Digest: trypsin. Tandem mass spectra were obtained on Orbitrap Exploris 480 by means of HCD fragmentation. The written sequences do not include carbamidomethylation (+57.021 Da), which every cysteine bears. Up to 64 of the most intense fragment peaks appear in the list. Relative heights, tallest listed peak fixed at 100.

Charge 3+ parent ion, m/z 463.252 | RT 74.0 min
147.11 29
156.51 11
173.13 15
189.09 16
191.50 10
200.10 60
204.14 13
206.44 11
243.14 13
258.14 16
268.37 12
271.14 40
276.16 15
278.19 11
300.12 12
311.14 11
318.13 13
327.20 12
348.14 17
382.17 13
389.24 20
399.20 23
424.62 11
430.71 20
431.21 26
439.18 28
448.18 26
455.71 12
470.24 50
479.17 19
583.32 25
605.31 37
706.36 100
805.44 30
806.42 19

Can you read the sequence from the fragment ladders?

The neutral mass is 1386.734 Da for the 3+ precursor at m/z 463.252.

y ions: C-terminus first, starting mass water plus a proton (19.018):
y1 147.11: +128.09 = K
y2 276.16: +129.05 = E
y3 389.24: +113.08 = L/I
y5 605.31: +216.07 = maybe D + T, or E + S; order not shown
y6 706.36: +101.05 = T
y7 805.44: +99.08 = V
From the last y ion to the whole peptide (MH+): 582.30 = a gap, not read here

b ions: N-terminus first, starting mass one proton (1.007):
b2 200.10: +199.09 = maybe A + Q; order not shown
b3 271.14: +71.04 = A
b4 399.20: +128.06 = Q
b5 470.24: +71.04 = A
b6 583.32: +113.08 = L/I

These singly charged ions give only part of the sequence: [199.09]AQALVT[216.07]LEK. Leu and Ile weigh the same, so both are written L.

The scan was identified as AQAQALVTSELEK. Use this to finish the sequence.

- AQ: calculated 199.096, observed 199.09
- SE: calculated 216.075, observed 216.07
Peptide mass: 1386.735 Da (calculated).

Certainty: 99%
Assigned peaks: 706.36 = y6 | 200.10 = b2 | 470.24 = b5 | 271.14 = b3 | 605.31 = y5 | 805.44 = y7 | 147.11 = y1 | 583.32 = b6 | 399.20 = b4 | 389.24 = y3 | 189.09 = int TS | 258.14 = y2-H2O | 276.16 = y2 | 318.13 = int TSE | 243.14 = int EL | 382.17 = b4-NH3 | 300.12 = int TSE-H2O